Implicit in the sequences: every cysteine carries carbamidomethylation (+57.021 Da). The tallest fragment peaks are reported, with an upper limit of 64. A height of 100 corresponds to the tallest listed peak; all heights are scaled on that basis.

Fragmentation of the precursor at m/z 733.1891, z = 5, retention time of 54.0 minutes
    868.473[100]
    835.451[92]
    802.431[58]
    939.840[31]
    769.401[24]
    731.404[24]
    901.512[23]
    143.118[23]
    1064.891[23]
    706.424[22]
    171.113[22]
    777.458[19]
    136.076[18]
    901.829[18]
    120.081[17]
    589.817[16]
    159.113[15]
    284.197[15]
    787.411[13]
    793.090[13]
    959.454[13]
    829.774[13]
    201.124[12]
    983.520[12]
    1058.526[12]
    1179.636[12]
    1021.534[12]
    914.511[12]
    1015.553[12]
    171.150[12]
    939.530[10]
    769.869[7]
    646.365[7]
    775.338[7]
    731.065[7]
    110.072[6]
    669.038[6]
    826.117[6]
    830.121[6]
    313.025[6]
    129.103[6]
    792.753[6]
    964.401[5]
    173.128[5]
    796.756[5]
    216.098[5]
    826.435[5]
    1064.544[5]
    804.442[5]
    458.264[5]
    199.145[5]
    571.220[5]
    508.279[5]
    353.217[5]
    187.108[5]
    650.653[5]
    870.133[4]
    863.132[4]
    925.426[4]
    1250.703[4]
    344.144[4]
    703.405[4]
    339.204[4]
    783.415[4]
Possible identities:
  GLLSVEDMNVVVVDWNRGATTLIYTHASSKTRK via the M+1 peak (0.75)
  GLLSVEDMNVVVVDWN[Deamidated]RGATTLIYTHASSKTRK (0.15)
Protein: Lipase member H (LIPH, Q8WWY8) | Organism: Homo sapiens
Assignments, taking the likeliest candidate: Imm-H 110.072 | y1-H2O 129.103 | Imm-Y 136.076 | a2 143.118 | internal-SV-CO 159.113 | b2 171.113 | internal-VV-CO 171.150 | internal-LS-CO 173.128 | internal-SV 187.108 | internal-VV 199.145 | internal-LS 201.124 | b3 284.197 | internal-VED 344.144 | b4-H2O 353.217 | y9(2+) 508.279 | y10(2+) 589.817 | y11(2+) 646.365 | y18(3+) 669.038 | y6 706.424 | y19(3+) 731.065 | y19(3+)+i 731.404 | y20(3+) 769.401 | y7 777.458 | y21(3+) 802.431 | y22(3+) 835.451 | y23(3+) 868.473 | y24(3+) 901.512 | y8 914.511 | b9 959.454 | y9 1015.553 | y27(3+) 1021.534 | b10 1058.526 | y28(3+) 1064.544

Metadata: The sample was prepared from Homo sapiens. The peptides come from proteins digested with trypsin. Ions fragmented via HCD.